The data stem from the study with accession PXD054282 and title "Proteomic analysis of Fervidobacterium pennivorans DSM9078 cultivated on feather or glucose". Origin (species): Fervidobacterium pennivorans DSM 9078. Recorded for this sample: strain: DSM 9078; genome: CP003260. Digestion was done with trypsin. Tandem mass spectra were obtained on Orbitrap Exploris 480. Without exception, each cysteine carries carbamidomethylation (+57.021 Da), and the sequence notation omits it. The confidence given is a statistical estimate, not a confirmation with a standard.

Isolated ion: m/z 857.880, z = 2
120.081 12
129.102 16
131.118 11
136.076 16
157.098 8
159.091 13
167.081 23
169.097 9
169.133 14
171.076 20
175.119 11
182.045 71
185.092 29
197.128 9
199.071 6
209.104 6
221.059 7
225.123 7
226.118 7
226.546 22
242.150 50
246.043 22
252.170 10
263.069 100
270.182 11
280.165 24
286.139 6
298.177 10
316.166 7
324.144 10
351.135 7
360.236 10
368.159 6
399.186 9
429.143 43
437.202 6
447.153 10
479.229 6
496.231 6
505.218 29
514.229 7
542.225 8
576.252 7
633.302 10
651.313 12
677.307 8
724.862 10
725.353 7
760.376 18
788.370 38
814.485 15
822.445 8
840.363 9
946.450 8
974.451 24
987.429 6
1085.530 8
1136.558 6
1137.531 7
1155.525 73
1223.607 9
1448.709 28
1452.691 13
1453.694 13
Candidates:
- DM[+15.9949]PSIPAFYTAHWY, probability 99%
PTMs: oxidation on M2
Molecular formula: C82H107N17O22S
Explained intensity: 42%
Bond coverage: 9 of 13
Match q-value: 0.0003
Protein: ABC-type dipeptide transport system, periplasmic component (Ferpe_0409, H9UAK6)
Location: 519-532
Cleavage: one end was not made by the enzyme
Identified fragments:
120.081 12 imm(F)
129.102 16 ?
131.118 11 ?
136.076 16 imm(Y)
157.098 8 ?
159.091 13 imm(W)
167.081 23 ?
169.097 9 ?
169.133 14 ?
171.076 20 ?
175.119 11 ?
182.045 71 ?
185.092 29 ?
197.128 9 ?
199.071 6 b2-CH4SO
209.104 6 ?
221.059 7 ?
225.123 7 ?
226.118 7 ?
226.546 22 ?
242.150 50 ?
246.043 22 ?
252.170 10 ?
263.069 100 b2
270.182 11 ?
280.165 24 int. PSI-H2O
286.139 6 ?
298.177 10 int. PSI
316.166 7 int. PAF
324.144 10 ?
351.135 7 ?
360.236 10 ?
368.159 6 y2
399.186 9 ?
429.143 43 b4-H2O
437.202 6 ?
447.153 10 b4
479.229 6 int. PAFY
496.231 6 int. TAHW
505.218 29 y3
514.229 7 ?
542.225 8 b5-H2O
576.252 7 y4
633.302 10 ?
651.313 12 int. PAFYTA
677.307 8 y5
724.862 10 ?
725.353 7 ?
760.376 18 ?
788.370 38 ?
814.485 15 ?
822.445 8 ?
840.363 9 y6
946.450 8 ?
974.451 24 ?
987.429 6 y7
1085.530 8 ?
1136.558 6 ?
1137.531 7 ?
1155.525 73 y9
1223.607 9 ?
1448.709 28 ?
1452.691 13 y12
1453.694 13 y12 isotope